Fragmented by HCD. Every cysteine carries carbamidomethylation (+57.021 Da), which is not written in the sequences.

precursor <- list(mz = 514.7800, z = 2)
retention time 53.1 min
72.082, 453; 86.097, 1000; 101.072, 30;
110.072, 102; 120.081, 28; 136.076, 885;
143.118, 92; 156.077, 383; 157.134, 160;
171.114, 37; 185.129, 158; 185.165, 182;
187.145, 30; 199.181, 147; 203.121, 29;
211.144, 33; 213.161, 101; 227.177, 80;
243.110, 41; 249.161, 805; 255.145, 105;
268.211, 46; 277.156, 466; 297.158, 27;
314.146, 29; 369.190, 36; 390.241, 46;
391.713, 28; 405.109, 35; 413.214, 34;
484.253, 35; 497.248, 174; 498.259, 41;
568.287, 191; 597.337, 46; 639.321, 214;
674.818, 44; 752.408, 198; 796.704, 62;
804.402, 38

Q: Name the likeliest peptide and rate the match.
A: YLLAAGANVH
Probability correct: 99%

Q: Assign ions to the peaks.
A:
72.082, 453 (Imm-V); 86.097, 1000 (Imm-L/I); 101.072, 30 (?);
110.072, 102 (Imm-H); 120.081, 28 (?); 136.076, 885 (Imm-Y);
143.118, 92 (?); 156.077, 383 (y1); 157.134, 160 (internal LA-28);
171.114, 37 (?); 185.129, 158 (internal LA); 185.165, 182 (?);
187.145, 30 (?); 199.181, 147 (internal LL-28); 203.121, 29 (?);
211.144, 33 (?); 213.161, 101 (?); 227.177, 80 (internal LL);
243.110, 41 (internal GAN); 249.161, 805 (a2); 255.145, 105 (y2);
268.211, 46 (?); 277.156, 466 (b2); 297.158, 27 (?);
314.146, 29 (internal AGAN); 369.190, 36 (y3); 390.241, 46 (b3);
391.713, 28 (?); 405.109, 35 (?); 413.214, 34 (?);
484.253, 35 (?); 497.248, 174 (y5); 498.259, 41 (?);
568.287, 191 (y6); 597.337, 46 (?); 639.321, 214 (y7);
674.818, 44 (?); 752.408, 198 (y8); 796.704, 62 (?);
804.402, 38 (?)

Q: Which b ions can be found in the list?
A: b2 and b3.

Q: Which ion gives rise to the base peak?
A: Assignment for m/z 86.097: Imm-L/I, i.e. the immonium ion of leucine or isoleucine.